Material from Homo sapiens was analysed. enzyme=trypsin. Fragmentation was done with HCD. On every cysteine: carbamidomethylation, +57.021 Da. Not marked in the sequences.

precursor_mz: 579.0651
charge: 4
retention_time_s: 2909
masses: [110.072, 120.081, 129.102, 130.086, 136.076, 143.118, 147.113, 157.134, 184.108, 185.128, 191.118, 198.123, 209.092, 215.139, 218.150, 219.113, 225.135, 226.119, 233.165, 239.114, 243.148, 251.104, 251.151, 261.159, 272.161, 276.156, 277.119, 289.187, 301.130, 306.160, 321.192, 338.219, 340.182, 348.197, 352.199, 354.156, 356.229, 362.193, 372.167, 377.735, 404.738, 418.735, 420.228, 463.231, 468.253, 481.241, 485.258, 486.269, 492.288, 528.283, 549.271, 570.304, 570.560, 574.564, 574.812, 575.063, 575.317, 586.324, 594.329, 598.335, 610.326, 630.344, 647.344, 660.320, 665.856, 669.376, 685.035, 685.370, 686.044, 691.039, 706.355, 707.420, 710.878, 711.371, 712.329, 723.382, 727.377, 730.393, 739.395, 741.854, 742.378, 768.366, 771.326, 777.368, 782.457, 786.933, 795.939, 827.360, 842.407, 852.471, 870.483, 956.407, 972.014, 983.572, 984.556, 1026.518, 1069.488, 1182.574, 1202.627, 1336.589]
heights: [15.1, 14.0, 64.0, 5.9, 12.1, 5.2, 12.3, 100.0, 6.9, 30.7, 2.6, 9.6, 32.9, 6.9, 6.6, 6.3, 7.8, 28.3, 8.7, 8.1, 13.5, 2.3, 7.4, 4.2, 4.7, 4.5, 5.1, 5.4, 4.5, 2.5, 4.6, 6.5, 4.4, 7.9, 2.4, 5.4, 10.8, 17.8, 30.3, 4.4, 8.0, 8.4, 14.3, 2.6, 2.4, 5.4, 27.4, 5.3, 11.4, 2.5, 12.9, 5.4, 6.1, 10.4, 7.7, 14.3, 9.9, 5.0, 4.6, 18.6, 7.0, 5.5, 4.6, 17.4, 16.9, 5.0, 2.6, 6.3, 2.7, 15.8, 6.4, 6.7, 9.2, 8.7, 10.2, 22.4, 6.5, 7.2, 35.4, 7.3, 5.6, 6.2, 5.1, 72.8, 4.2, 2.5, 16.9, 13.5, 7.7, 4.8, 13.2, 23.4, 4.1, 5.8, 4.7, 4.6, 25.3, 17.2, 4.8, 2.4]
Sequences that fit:
1) NKIETHLFAFEIYFRKEK, 99%
PTMs: none; Precursor error: -0.2 ppm; Source protein: N-alpha-acetyltransferase 15, NatA auxiliary subunit (NAA15, Q9BXJ9); Protein positions: 670-687; Observed mass: 2312.231 Da
Peak assignments:
  129.102 y1-18
  739.395 y11^2
  226.119 b2-17
  723.382 b6
  362.193 b6^2
  795.939 y12^2
  691.039 y16^3
  110.072 Imm-H
  575.063 precursor-17^4 13C
  120.081 Imm-F
  243.148 b2
  870.483 y6
  147.113 y1
  136.076 Imm-Y
  492.288 y7^2
  356.229 b3
  574.564 precursor-18^4
  575.317 precursor-17^4 13C2
  418.735 b7^2
  225.135 b2-18
  574.812 precursor-17^4
  730.393 y11-18^2
  610.326 y14^3
  707.420 y5
  338.219 b3-18
  706.355 b6-17
  130.086 y1-17
  983.572 y7
  630.344 y9^2
  481.241 IETH internal
  586.324 b5
  852.471 y6-18
  276.156 y2
  786.933 y12-18^2
  352.199 b9^3